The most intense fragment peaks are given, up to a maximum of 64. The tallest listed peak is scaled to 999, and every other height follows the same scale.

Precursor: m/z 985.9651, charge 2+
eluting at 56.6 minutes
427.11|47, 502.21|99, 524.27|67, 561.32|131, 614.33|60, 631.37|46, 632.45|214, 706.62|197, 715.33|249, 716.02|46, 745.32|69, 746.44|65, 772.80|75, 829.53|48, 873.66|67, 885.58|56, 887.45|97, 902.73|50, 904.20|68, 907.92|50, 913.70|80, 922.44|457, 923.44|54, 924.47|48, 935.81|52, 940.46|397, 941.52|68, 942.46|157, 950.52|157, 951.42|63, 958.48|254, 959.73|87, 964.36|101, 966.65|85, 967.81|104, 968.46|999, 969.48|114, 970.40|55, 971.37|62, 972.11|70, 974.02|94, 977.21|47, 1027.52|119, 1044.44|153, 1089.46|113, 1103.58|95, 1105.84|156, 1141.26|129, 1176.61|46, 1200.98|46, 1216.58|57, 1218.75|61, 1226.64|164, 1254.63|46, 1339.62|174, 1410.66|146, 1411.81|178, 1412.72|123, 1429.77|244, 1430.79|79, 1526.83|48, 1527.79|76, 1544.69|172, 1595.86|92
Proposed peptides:
* (fo)-VWLDPNETNEIANANSR, 0.85
Chemical formula: C83H127N25O31
Monoisotopic mass: 1969.9130 Da
Mass error: +1.4 ppm
Explained intensity: 38%
Bond coverage: 10 of 16
From protein: Large ribosomal subunit protein eL19 (RPL19, P84098)
Protein's organism: Homo sapiens
Observed mass: 1969.916 Da
Order taken from the database: P5-N6, T8-E10, N13-A14, N15-R17
Peaks accounted for: [(427.11, "b3"), (524.27, "b4-H2O"), (561.32, "y5"), (614.33, "y6-H2O"), (632.45, "y6"), (715.33, "y13(2+)"), (745.32, "y7"), (772.80, "y14(2+)"), (829.53, "y15(2+)"), (913.70, "y16-H2O(2+)"), (922.44, "y16(2+)"), (971.37, "y9-NH3"), (977.21, "precursor-H2O(2+)"), (1089.46, "y10"), (1218.75, "y11"), (1226.64, "b10"), (1339.62, "b11"), (1410.66, "b12"), (1429.77, "y13"), (1430.79, "y13 13C"), (1526.83, "y14-H2O"), (1527.79, "y14-NH3"), (1544.69, "y14"), (1595.86, "b14")]

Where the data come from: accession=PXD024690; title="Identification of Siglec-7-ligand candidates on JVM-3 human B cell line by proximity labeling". Species of origin: Homo sapiens. Conditions of this sample: strain: JVM-3; material: cells; treatment: Siglec-7(R124A)-Fc binding-deficient control bait; extract: streptavidin pull-down of proximity-biotinylated proteins. The digest was prepared with trypsin. Mass spectrometer LTQ Orbitrap Elite, fragmentation CID. MS2 resolution: low (0.5 m/z tolerance).